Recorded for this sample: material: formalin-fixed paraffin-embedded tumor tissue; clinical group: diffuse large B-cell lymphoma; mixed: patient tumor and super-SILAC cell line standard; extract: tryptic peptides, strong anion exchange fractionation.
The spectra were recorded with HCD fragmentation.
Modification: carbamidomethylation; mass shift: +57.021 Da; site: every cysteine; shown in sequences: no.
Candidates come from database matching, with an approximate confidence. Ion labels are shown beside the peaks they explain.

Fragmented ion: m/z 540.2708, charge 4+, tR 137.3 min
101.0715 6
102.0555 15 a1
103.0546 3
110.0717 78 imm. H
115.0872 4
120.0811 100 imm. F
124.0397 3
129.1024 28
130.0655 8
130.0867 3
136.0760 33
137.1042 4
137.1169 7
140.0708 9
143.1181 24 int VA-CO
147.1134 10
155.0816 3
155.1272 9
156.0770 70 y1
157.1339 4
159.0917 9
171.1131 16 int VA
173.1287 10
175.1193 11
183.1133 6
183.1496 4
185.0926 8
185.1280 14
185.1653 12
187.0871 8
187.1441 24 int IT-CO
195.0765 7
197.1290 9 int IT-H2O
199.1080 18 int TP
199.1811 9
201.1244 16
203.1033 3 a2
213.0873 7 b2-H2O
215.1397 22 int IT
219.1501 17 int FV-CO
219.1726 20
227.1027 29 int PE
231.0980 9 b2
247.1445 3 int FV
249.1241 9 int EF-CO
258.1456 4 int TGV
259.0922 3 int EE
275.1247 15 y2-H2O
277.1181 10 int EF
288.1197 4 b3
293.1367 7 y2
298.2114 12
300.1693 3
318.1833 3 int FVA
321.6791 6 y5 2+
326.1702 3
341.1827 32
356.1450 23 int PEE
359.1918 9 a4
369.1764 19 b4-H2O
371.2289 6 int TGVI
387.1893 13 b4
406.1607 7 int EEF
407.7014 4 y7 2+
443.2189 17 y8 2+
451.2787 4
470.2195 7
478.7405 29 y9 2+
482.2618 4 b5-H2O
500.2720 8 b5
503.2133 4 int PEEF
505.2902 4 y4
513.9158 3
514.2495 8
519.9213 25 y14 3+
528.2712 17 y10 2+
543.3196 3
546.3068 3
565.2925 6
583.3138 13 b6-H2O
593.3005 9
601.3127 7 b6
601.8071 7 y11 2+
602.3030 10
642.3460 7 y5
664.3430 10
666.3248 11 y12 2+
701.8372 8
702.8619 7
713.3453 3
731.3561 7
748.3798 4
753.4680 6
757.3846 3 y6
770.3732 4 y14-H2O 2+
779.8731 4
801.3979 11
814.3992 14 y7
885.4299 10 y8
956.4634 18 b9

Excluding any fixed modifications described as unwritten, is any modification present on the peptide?
No reportable modification.

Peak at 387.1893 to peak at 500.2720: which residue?
Gap 113.0827: leucine or isoleucine (L/I), residue mass 113.0841.

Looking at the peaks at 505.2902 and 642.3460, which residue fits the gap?
The spacing comes out at 137.0558. That corresponds to histidine (H), residue mass 137.0589.

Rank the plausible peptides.
ETGVITPEEFVAAGDHLVHH
Match confidence: 99%

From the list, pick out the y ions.
y1, y2, y4, y5, y6, y7, y8, y9, y10, y11, y12 and y14.

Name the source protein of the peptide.
Ubiquitin-like-conjugating enzyme ATG3 (ATG3, Q9NT62), residues 30 to 49.

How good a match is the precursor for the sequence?
Computed m/z 540.2695, giving +2.3 ppm error.